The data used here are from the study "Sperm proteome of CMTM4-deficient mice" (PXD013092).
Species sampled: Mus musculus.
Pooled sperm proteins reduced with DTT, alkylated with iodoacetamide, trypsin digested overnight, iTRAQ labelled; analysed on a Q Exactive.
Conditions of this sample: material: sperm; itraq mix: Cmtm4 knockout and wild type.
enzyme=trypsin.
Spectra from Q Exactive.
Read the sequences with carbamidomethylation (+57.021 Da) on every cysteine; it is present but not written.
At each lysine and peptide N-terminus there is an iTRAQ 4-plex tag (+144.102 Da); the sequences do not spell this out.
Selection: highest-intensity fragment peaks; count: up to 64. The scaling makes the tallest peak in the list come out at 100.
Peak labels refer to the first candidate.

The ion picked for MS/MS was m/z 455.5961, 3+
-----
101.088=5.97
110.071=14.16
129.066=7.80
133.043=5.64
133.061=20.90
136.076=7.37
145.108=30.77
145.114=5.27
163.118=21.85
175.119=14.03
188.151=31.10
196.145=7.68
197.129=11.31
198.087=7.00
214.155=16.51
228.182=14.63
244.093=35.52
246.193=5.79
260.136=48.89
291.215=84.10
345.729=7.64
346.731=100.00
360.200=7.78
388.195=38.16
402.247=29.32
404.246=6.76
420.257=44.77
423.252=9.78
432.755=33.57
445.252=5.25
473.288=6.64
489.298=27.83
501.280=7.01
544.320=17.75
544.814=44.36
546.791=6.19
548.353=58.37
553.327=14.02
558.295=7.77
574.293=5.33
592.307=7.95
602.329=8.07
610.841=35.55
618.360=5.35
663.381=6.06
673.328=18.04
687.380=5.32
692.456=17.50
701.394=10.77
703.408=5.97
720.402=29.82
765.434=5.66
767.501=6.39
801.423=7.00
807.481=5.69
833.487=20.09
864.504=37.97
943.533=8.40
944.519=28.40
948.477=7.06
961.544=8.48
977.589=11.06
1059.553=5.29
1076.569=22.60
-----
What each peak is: 145.108 [tag ion], 291.215 [y1], 360.200 [a2], 388.195 [b2], 404.246 [y4^2], 432.755 [y5^2], 473.288 [a3], 489.298 [y6^2], 501.280 [b3], 558.295 [b4], 574.293 [internal GKED], 807.481 [y4], 864.504 [y5], 977.589 [y6]
Peptide call: ENIGKEDK 0.75 / ENIGKDEK 0.20
Neutral mass: 1363.766 Da